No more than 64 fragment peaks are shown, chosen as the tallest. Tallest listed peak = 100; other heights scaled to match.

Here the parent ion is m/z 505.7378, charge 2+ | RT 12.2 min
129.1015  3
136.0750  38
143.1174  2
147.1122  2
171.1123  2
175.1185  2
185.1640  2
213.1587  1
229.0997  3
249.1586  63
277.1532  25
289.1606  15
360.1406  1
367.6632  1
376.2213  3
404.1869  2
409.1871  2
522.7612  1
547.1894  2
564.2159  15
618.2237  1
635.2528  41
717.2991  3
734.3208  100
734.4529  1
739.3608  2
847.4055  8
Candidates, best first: {"YIVAC(cam)DNR": "almost certain"}
Modifications: carbamidomethylation on C5; Formula: C42H67N13O14S; Calculated mass: 1009.4651 Da; Mass error: -4.0 ppm; Matched intensity: 96%; Backbone bonds with an ion: 7 of 7; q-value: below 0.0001; From protein: Non-secretory ribonuclease (RNASE2, P10153); Residues whose order the peaks leave open: none
Matched peaks: y1 175.12, y2 289.16, y3 404.19, y4 564.22, y5 635.25, y6 734.32, y6^2+ 367.66, y7 847.41, b2 277.15, b3 376.22, y4-NH3 547.19, y5-NH3 618.22, y6-NH3 717.30, a2 249.16, internal VA-CO 143.12, internal VA 171.11, internal IV-CO 185.16, internal IV 213.16, imm. Y 136.08

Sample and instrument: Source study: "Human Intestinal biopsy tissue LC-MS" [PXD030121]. Organism(s): Homo sapiens. Sample conditions: material: colon biopsy tissue; clinical group: severe ulcerative colitis; treatment: none (no infliximab history). Enzymatic digestion was performed using trypsin. The measurements used Orbitrap Exploris 480 as the mass spectrometer and HCD for fragmentation.